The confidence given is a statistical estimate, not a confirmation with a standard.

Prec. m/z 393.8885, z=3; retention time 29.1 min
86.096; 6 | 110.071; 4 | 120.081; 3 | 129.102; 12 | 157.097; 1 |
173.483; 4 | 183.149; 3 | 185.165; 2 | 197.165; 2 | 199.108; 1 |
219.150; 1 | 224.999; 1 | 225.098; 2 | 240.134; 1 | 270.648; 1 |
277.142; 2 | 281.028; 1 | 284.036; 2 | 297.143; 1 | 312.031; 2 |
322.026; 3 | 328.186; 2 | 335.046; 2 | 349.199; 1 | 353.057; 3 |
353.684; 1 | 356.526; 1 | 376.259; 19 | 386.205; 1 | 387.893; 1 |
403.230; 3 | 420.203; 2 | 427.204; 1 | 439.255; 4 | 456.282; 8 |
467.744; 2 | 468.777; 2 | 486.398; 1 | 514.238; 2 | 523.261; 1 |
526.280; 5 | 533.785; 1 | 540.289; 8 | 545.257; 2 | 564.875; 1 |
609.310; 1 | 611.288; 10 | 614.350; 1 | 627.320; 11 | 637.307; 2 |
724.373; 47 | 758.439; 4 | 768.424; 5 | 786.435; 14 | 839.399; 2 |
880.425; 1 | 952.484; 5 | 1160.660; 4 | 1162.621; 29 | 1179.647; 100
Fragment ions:
1179.647 precursor
724.373 y(6)
627.320 y(5)
540.289 y(4)
456.282 b(4)
86.096 immonium L/I
952.484 y(8)
526.280 y(9)++
110.071 immonium H
439.255 b(4)-NH3
403.230 y(3)
839.399 y(7)
467.744 y(8)-H2O++
420.203 y(7)++
328.186 internal VLD
523.261 y(4)-NH3
353.684 y(6)-H2O++
609.310 y(5)-H2O
386.205 y(3)-NH3
270.648 y(4)++
Peptide: KVLDPSHRDI [99%]
Modifications: none | Calculated monoisotopic mass: 1178.6408 Da | Mass error: +2.5 ppm | Bonds covered: 7 of 9 | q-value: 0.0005 | Source protein: Tyrosine-protein kinase JAK1 (JAK1, P23458)

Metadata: The sample analysed here came from Homo sapiens. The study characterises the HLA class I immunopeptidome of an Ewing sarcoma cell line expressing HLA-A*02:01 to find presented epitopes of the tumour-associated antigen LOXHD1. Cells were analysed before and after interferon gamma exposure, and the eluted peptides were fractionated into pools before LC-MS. Recorded for this sample: run type: fraction series; strain: SK-N-MC expressing HLA-A*02:01; material: cells; health: Ewing sarcoma; treatment: untreated; extract: HLA class I peptides (bb7.2 immunoprecipitation); fraction: 3. No protease was used to prepare these peptides. Run on Orbitrap Fusion.